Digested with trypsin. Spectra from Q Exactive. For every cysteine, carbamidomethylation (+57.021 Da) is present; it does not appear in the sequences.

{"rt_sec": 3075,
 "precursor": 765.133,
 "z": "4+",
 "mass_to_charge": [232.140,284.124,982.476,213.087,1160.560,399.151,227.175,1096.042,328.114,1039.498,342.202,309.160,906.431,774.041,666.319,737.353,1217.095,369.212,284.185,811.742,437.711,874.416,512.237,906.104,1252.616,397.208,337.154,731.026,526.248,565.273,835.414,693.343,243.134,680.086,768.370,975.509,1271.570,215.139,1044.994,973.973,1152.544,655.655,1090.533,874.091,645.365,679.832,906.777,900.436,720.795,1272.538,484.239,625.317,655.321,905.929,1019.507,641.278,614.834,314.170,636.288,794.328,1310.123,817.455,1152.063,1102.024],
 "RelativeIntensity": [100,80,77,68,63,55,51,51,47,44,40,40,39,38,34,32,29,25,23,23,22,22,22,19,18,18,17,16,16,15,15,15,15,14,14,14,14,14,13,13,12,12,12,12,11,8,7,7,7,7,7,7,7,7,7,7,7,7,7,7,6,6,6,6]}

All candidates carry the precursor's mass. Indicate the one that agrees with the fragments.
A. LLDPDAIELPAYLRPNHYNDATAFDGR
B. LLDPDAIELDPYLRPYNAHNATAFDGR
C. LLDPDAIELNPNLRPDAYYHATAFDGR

Best fit: C
Matching the b and y ions to the spectrum gives 19 for A, 19 for B and 25 for C.

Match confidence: firm
Explained peaks:
232.140: y2
565.273: y5
666.319: y6
737.353: y7
874.416: y8
437.711: y8^2
1271.570: y11
636.288: y11^2
982.476: y17^2
655.321: y17^3
1039.498: y18^2
693.343: y18^3
1096.042: y19^2
731.026: y19^3
1160.560: y20^2
774.041: y20^3
1217.095: y21^2
811.742: y21^3
1252.616: y22^2
835.414: y22^3
1310.123: y23^2
906.104: y24^3
679.832: y24^4
227.175: b2
342.202: b3
625.317: b6
973.973: y17-17^2
1152.063: b20-18^2
213.087: int(DP)
215.139: int(IE-28)
243.134: int(IE)
284.124: int(PDA)
314.170: int(AIE)
328.114: int(DPD)
397.208: int(PDAI)
399.151: int(DPDA)
526.248: int(PDAIE)
655.655: y17^3+i
680.086: y24^4+i
906.431: y24^3+i